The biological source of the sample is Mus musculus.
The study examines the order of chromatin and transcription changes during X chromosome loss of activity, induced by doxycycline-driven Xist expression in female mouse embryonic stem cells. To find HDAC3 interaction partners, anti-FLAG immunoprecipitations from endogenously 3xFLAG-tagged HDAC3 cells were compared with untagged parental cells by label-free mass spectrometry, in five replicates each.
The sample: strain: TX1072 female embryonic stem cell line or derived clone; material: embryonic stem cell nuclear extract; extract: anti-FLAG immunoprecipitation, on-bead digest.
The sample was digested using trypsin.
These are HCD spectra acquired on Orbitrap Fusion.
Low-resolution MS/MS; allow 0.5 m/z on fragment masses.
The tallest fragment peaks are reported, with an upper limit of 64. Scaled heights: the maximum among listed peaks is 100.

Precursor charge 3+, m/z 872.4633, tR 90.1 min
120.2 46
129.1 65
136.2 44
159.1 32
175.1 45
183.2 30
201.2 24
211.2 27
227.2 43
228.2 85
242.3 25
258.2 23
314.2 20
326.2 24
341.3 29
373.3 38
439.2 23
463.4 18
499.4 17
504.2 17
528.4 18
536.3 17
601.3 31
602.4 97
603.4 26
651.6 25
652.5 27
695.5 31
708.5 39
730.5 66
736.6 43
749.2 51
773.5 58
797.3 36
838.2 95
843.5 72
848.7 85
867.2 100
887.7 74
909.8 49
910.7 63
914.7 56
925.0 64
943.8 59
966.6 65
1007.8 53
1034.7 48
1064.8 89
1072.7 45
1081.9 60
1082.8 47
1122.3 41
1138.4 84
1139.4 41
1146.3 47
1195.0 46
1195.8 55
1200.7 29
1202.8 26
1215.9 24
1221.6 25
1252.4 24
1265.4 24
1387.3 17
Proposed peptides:
  INLFMQFRDHLEEVLKGGDVVR (firm)
Theoretical neutral mass: 2614.3690 Da
Mass error: -0.3 ppm
Bonds covered: 9 of 21
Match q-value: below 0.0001
Protein: Inositol 1,4,5-trisphosphate-gated calcium channel ITPR3 (Itpr3, P70227)
Location: 221-242
Protein's organism: Mus musculus
Measured neutral mass: 2614.368 Da
Annotation: 120.2 (imm F); 175.1 (y1); 211.2 (b2-NH3); 228.2 (b2); 341.3 (b3); 373.3 (y3); 528.4 (y5-NH3); 536.3 (y10²⁺); 601.3 (y11²⁺ or b5-H2O); 602.4 (y6); 603.4 (y6 13C); 708.5 (b11²⁺); 730.5 (y7); 843.5 (y8); 943.8 (b15²⁺); 1007.8 (b16²⁺); 1064.8 (y18²⁺ or b18²⁺); 1122.3 (b19²⁺); 1138.4 (y19²⁺); 1195.0 (y20²⁺); 1200.7 (y11); 1221.6 (b21²⁺)